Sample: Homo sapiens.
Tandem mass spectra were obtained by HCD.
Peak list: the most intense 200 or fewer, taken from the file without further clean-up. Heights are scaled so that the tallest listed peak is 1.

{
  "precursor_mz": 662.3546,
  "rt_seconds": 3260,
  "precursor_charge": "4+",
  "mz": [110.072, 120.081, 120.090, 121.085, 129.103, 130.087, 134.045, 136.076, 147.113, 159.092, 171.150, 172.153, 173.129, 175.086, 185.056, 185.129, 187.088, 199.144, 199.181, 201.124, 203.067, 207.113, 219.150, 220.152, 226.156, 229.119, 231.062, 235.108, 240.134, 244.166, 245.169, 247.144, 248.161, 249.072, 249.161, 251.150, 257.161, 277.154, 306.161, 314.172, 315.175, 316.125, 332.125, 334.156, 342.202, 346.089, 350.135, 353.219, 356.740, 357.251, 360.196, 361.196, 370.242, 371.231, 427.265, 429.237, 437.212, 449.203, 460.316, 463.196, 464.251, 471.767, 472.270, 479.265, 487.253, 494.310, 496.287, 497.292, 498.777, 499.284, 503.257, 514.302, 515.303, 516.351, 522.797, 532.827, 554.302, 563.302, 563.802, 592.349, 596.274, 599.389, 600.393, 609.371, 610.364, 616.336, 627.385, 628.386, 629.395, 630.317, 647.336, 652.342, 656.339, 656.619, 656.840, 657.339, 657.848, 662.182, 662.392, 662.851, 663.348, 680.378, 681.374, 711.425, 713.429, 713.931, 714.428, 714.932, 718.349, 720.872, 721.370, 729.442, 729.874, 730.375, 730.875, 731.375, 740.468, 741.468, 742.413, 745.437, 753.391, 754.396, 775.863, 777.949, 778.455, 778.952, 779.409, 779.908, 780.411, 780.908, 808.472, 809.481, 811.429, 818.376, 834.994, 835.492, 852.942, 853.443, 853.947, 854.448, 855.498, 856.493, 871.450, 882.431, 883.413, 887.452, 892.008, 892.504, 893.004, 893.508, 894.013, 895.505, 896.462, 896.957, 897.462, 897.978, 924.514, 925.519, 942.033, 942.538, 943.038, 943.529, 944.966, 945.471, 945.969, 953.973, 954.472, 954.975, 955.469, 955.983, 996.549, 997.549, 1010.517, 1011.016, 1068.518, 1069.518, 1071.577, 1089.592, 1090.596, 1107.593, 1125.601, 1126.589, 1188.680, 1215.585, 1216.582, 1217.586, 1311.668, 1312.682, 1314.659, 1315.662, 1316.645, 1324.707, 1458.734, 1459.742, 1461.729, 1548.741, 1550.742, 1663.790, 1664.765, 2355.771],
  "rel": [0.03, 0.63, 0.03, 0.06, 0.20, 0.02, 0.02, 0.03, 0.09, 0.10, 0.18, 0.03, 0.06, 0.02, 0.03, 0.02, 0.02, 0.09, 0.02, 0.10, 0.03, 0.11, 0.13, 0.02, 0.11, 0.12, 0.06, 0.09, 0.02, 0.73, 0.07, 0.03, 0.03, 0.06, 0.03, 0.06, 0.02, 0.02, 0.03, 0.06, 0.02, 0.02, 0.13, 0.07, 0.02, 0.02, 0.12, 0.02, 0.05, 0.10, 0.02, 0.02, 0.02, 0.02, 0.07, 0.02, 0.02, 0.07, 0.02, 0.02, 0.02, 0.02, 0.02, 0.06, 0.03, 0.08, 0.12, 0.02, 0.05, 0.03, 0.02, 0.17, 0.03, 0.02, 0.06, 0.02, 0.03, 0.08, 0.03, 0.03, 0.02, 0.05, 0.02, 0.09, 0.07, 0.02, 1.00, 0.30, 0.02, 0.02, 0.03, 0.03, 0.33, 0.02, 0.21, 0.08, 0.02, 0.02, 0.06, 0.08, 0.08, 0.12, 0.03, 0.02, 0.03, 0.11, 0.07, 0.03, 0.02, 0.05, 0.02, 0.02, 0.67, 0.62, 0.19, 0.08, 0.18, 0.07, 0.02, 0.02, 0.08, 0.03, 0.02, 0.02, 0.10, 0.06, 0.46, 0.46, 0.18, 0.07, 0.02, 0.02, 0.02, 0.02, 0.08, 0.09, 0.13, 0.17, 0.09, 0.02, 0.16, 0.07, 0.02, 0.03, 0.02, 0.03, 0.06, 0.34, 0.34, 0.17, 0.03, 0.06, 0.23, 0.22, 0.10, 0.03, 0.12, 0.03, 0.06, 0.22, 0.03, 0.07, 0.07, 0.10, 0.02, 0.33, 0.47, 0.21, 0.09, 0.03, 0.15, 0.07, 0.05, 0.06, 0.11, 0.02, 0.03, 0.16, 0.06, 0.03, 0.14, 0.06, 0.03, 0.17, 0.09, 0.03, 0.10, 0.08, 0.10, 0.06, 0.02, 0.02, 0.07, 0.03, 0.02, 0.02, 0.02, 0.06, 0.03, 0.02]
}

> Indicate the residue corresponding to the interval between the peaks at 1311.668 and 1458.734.
With a residue mass of 147.068, phenylalanine (F) matches the gap of 147.066.

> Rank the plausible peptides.
#1 KQGLSLIDSFVFWETSKGEHLPK (confidence 0.99)

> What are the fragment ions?
110.072 [immonium H], 120.081 [immonium F], 121.085 [immonium F isotope], 129.103 [y1-H2O], 130.087 [y1-NH3], 147.113 [y1], 159.092 [immonium W], 173.129 [int. LS-CO], 185.056 [int. DS-H2O], 201.124 [int. LS], 203.067 [int. DS], 207.113 [int. SF-CO], 219.150 [int. FV-CO], 220.152 [int. FV-CO isotope], 226.156 [y2-H2O], 229.119 [int. ID], 235.108 [int. SF], 240.134 [b2-NH3], 244.166 [y2], 245.169 [y2 isotope], 247.144 [int. FV], 251.150 [int. HL], 257.161 [b2], 306.161 [int. FW-CO], 332.125 [int. DSF-H2O], 334.156 [int. FW], 342.202 [int. LID], 350.135 [int. DSF], 357.251 [y3], 371.231 [int. GLSL], 427.265 [b4], 429.237 [int. SLID], 449.203 [int. DSFV], 463.196 [int. FWE], 471.767 [b9++], 472.270 [b9++ isotope], 494.310 [y4], 496.287 [b5-H2O], 497.292 [b5-H2O isotope], 498.777 [y9++], 499.284 [y9++ isotope], 514.302 [b5], 515.303 [b5 isotope], 554.302 [y10-H2O++], 563.302 [y10++], 563.802 [y10++ isotope], 599.389 [a6], 600.393 [a6 isotope], 609.371 [b6-H2O], 610.364 [b6-NH3], 627.385 [b6], 628.386 [b6 isotope], 629.395 [b6 2nd isotope], 647.336 [y11-H2O++], 656.339 [y11++], 656.840 [y11++ isotope], 657.339 [y11++ 2nd isotope], 680.378 [y6], 720.872 [y12-H2O++], 721.370 [y12-H2O++ isotope], 729.874 [y12++], 730.375 [y12++ isotope], 730.875 [y12++ 2nd isotope], 731.375 [y12++ 3rd isotope], 740.468 [b7], 741.468 [b7 isotope], 779.409 [y13++], 779.908 [y13++ isotope], 780.411 [y13++ 2nd isotope], 780.908 [y13++ 3rd isotope], 808.472 [y7], 809.481 [y7 isotope], 852.942 [y14++], 853.443 [y14++ isotope], 853.947 [y14++ 2nd isotope], 854.448 [y14++ 3rd isotope], 855.498 [b8], 887.452 [y15-H2O++], 895.505 [y8], 896.462 [y15++], 896.957 [y15++ isotope], 897.462 [y15++ 2nd isotope], 924.514 [b9-H2O], 925.519 [b9-H2O isotope], 942.538 [b9], 944.966 [y16-H2O++], 945.471 [y16-NH3++], 945.969 [y16-NH3++ isotope], 953.973 [y16++], 954.472 [y16++ isotope], 954.975 [y16++ 2nd isotope], 955.469 [y16++ 3rd isotope], 996.549 [y9], 997.549 [y9 isotope], 1010.517 [y17++], 1011.016 [y17++ isotope], 1071.577 [b10-H2O], 1089.592 [b10], 1090.596 [b10 isotope], 1107.593 [y10-H2O], 1125.601 [y10], 1188.680 [b11], 1311.668 [y11], 1312.682 [y11 isotope], 1458.734 [y12], 1459.742 [y12 isotope]

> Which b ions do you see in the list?
b2, b4, b5, b6, b7, b8, b9, b10 and b11.

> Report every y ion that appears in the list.
y1, y2, y3, y4, y6, y7, y8, y9, y10, y11, y12, y13, y14, y15, y16 and y17.